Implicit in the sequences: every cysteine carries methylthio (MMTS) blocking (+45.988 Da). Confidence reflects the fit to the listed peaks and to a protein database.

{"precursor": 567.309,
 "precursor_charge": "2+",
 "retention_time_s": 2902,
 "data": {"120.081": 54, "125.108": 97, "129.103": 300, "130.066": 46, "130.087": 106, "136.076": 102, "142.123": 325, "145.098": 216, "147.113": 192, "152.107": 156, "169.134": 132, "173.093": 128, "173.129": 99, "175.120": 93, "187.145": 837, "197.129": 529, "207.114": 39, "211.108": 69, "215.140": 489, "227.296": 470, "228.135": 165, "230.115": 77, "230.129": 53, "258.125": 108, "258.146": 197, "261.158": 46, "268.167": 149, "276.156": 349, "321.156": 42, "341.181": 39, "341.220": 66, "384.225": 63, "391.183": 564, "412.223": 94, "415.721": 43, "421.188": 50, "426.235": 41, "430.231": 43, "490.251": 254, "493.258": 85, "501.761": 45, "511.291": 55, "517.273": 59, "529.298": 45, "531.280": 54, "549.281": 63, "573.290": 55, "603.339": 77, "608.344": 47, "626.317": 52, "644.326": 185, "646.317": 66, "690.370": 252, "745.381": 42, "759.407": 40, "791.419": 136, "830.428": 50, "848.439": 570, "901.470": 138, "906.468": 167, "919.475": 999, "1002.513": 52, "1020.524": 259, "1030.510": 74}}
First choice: LTAGTSLVN(deam)EK
Assignment confidence: very likely, 90%
Order not fixed by the main ion series: none
Annotation:
- y1-H2O, 129.10
- y1-NH3, 130.09
- int TA-CO, 145.10
- y1, 147.11
- int TA, 173.09
- a2, 187.15
- b2-H2O, 197.13
- b2, 215.14
- int TAG, 230.12
- y2-H2O, 258.15
- b3-H2O, 268.17
- y2, 276.16
- y3, 391.18
- y8-H2O 2+, 415.72
- b5-H2O, 426.24
- y4, 490.25
- y10-H2O 2+, 501.76
- b6, 531.28
- y5, 603.34
- y6, 690.37
- y7, 791.42
- y8-H2O, 830.43
- y8, 848.44
- y9-H2O, 901.47
- y9, 919.48
- y10-H2O, 1002.51
- y10, 1020.52

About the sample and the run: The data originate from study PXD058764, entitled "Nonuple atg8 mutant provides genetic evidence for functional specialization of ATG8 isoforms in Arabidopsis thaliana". The biological material was derived from Arabidopsis thaliana. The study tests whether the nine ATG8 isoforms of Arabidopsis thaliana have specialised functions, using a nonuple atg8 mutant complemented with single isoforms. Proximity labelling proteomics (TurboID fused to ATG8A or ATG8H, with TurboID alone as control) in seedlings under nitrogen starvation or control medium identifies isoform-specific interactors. Sample conditions: strain: Col-0; material: seedlings, 7-day-old; extract: streptavidin pull-down of biotinylated proteins, on-bead trypsin digest. Cleaved with trypsin. Fragmentation: HCD; instrument: Orbitrap Exploris 480.